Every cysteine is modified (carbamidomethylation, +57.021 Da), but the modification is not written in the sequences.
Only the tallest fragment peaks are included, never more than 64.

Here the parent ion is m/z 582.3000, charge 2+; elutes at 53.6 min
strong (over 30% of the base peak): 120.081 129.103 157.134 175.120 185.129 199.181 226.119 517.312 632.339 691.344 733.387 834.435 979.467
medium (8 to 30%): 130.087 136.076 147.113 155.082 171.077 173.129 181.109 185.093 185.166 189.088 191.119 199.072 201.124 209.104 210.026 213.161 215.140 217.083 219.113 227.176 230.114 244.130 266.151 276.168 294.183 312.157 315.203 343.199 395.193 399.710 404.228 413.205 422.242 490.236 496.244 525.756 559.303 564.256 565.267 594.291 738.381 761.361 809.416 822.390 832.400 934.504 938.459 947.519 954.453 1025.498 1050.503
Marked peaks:
m/z 175.12: y1 +R
m/z 276.17: y2 +T
m/z 404.23: y3 +Q
m/z 517.31: y4 +L
m/z 632.34: y5 +D
m/z 733.39: y6 +T
m/z 834.44: y7 +T
m/z 947.52: y8 +L
m/z 217.08: b2 +ES
m/z 199.07: b2-H2O
m/z 312.16: b3-H2O
m/z 413.21: b4-H2O
m/z 189.09: a2
m/z 343.20: internal-LQT
Ranked matches: {"ESLTTDLQTR": "99%"}
Calculated mass: 1162.5830 Da
Precursor mass error: +2.1 ppm
Matched intensity: 34%
Bond coverage: 8 of 9
Protein match: Polycomb protein SUZ12 (SUZ12, Q15022)
Residues: 404-413

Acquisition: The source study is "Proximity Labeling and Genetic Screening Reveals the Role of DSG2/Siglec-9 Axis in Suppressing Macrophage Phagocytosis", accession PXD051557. The biological material was derived from Homo sapiens. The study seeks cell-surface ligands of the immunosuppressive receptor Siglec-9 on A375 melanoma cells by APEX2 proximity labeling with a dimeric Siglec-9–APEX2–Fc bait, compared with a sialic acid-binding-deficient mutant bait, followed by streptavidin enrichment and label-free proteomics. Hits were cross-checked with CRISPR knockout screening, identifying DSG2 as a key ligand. Sample conditions: strain: A375 melanoma cell line; material: cells; extract: streptavidin enrichment of biotinylated proteins. Protein cleavage by trypsin. For these measurements the instrument was Q Exactive and fragmentation was done by HCD.